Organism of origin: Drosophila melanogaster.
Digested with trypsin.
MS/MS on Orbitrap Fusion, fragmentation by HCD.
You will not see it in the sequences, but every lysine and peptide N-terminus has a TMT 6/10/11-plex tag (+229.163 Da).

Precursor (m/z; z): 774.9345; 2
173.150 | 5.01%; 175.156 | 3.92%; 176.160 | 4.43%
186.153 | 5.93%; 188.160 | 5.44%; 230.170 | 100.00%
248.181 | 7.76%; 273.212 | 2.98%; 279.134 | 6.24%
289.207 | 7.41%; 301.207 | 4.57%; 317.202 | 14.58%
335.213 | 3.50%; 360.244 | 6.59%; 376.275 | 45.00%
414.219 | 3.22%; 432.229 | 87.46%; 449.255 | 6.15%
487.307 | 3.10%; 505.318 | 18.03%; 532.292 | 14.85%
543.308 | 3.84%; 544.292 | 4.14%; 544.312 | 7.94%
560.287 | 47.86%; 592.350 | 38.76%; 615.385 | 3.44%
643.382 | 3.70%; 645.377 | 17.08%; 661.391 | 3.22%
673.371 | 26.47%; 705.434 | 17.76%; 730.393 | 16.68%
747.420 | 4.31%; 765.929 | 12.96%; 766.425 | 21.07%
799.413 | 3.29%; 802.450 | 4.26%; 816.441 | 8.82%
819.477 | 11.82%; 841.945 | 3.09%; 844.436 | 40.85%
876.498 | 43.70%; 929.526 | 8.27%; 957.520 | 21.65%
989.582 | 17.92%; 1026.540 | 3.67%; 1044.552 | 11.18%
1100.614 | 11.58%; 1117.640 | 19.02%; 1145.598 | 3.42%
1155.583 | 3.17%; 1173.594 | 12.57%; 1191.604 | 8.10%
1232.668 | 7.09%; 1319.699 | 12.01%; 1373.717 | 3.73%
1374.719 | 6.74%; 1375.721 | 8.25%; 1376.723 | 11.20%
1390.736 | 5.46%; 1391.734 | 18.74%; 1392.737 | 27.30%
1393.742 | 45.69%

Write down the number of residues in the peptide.
It has 10 residues.

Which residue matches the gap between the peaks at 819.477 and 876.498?
Between the peaks lies a gap of 57.021, matching glycine (G), for which the residue mass is 57.021.

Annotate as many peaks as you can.
230.170: intact tag | 432.229: b2 | 560.287: b3 | 376.275: y1 | 876.498: y6 | 844.436: b6 | 592.350: y3 | 673.371: b4 | 957.520: b7 | 766.425: p-NH3^2+ | 1117.640: y8 | 505.318: y2 | 989.582: y7 | 705.434: y4 | 645.377: a4 | 730.393: b5 | 532.292: a3 | 317.202: b1 | 765.929: p-H2O^2+ | 1173.594: b9 | 819.477: y5 | 1100.614: y8-NH3 | 1044.552: b8 | 816.441: a6 | 929.526: a7 | 289.207: a1 | 1232.668: y9 | 802.450: y5-NH3 | 1026.540: b8-H2O | 1145.598: a9 | 414.219: b2-H2O | 1155.583: b9-H2O | 487.307: y2-H2O

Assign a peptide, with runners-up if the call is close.
SDQLGNLSEK - very high, 99%

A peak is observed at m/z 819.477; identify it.
The peak at m/z 819.477 is the ion y5, which here means the last 5 residues (NLSEK), charge 1+.

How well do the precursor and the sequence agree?
Since the calculated m/z is 774.9353, the error works out to -1.1 ppm.